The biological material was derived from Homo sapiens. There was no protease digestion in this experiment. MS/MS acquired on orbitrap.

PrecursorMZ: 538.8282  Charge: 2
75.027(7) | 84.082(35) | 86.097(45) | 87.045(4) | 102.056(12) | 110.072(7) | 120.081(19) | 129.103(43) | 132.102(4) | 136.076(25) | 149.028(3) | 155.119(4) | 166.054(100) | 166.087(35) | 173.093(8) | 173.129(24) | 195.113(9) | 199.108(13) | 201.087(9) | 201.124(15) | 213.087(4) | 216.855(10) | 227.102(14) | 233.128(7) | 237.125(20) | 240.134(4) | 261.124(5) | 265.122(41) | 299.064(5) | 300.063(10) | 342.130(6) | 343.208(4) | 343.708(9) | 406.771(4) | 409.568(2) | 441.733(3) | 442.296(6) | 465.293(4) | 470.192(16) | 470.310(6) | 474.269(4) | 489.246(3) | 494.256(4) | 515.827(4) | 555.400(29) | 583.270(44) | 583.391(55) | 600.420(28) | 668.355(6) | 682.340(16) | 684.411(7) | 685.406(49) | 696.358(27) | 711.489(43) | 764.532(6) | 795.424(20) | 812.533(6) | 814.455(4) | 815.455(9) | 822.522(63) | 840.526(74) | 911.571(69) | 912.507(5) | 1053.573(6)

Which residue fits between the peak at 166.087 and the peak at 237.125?
That is a gap of 71.038, so it matches alanine (A) (residue mass 71.037).

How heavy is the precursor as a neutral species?
1075.642 Da, i.e. (m/z − 1.00728) × 2.

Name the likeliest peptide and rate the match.
1. RLLSIKEAF [95%]

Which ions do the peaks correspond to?
84.082 [imm. K-NH3] | 86.097 [imm. L/I] | 102.056 [imm. E] | 120.081 [imm. F] | 166.087 [y1] | 237.125 [y2] | 470.310 [b4] | 494.256 [y4] | 555.400 [a5] | 583.391 [b5] | 711.489 [b6] | 812.533 [a7] | 822.522 [b7-H2O] | 840.526 [b7] | 911.571 [b8]

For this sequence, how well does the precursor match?
We calculate m/z 538.8268, so the error is +2.7 ppm.

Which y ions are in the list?
y1, y2 and y4.